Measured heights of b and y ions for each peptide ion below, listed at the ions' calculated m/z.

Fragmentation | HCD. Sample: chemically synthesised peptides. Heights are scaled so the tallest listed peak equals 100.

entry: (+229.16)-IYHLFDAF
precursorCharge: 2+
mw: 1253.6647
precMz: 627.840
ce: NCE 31
mz: [166.0863,237.1234,343.2543,378.7339,452.2681,499.2187,506.3176,509.7816,545.3002,643.3765,756.4606,903.5290,1018.5559]
intensity: [7,6,7,31,8,1,28,100,9,73,16,2,3]
assignment: ["y1","y2","b1","b4++","b5++","y4","b2","b6++","b7++","b3","b4","b5","b6"]

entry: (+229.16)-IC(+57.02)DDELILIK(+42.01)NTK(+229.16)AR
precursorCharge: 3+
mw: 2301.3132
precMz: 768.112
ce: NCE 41
mz: [175.1190,246.1561,343.2543,494.8087,503.2849,551.3507,603.4139,607.8928,618.3119,664.4348,704.4617,720.9768,733.3388,785.4981,818.5046,843.0116,862.3814,975.4655,980.5404,988.6101,1064.6080,1088.5496,1101.6942,1201.6335,1214.7782,1327.8623,1440.9464]
intensity: [23,7,32,5,13,7,5,14,29,5,10,7,50,4,21,5,100,68,7,39,5,35,25,11,31,15,5]
assignment: ["y1","y2","b1","y6++","b2","y7++","y3","y8++","b3","y9++","y4","y10++","b4","y11++","y5","y12++","b5","b6","y14++","y6","b14++","b7","y7","b8","y8","y9","y10"]

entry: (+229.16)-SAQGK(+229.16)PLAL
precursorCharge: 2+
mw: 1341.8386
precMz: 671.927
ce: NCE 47
mz: [132.1019,203.1390,316.2231,317.2022,388.2393,413.2758,414.2812,465.7923,513.8291,514.3187,516.2979,570.8607,573.3194,606.3793,770.5338,827.5552,930.5773,955.6138,1026.6509,1027.6300]
intensity: [5,8,3,100,73,14,4,47,2,6,61,10,49,2,3,4,1,8,3,2]
assignment: ["y1","y2","y3","b1","b2","y4","y6++","b5++","y8++","b6++","b3","b7++","b4","b8++","y5","y6","b5","y7","y8","b6"]

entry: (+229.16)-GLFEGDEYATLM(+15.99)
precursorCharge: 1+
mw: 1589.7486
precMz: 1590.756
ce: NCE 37
mz: [166.0532,279.1373,287.1917,400.2757,547.3442,676.3867,733.4082,848.4351,977.4777,1140.5410,1211.5781,1312.6259,1425.7100]
intensity: [2,1,20,35,29,35,11,100,59,33,20,8,1]
assignment: ["y1","y2","b1","b2","b3","b4","b5","b6","b7","b8","b9","b10","b11"]

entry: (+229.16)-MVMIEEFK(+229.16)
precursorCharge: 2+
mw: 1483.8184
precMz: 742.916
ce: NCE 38
mz: [361.2107,376.2757,460.2791,523.3442,591.3196,652.3867,704.4037,781.4293,833.4462,894.5134,962.4888,1025.5538,1109.5573,1124.6223]
intensity: [100,47,77,47,77,34,34,44,35,27,29,31,8,23]
assignment: ["b1","y1","b2","y2","b3","y3","b4","y4","b5","y5","b6","y6","b7","y7"]

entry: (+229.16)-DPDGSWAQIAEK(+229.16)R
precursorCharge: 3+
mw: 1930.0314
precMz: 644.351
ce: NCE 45
mz: [175.1190,266.6920,331.2133,345.1971,366.7319,423.2740,442.2499,487.3032,522.8218,532.3768,557.2769,614.2983,615.8615,661.4194,687.8882,701.3303,732.4565,745.4017,793.9280,845.5406,887.4097,958.4468,973.5992,1044.6364,1086.5054,1230.7156,1317.7477]
intensity: [38,18,2,100,2,2,6,6,4,14,39,18,3,4,16,43,12,3,8,8,11,8,4,10,7,3,2]
assignment: ["y1","y2++","y3++","b1","y4++","y5++","b2","y6++","y7++","y2","b3","b4","y8++","y3","y10++","b5","y4","y11++","y12++","y5","b6","b7","y6","y7","b8","y8","y9"]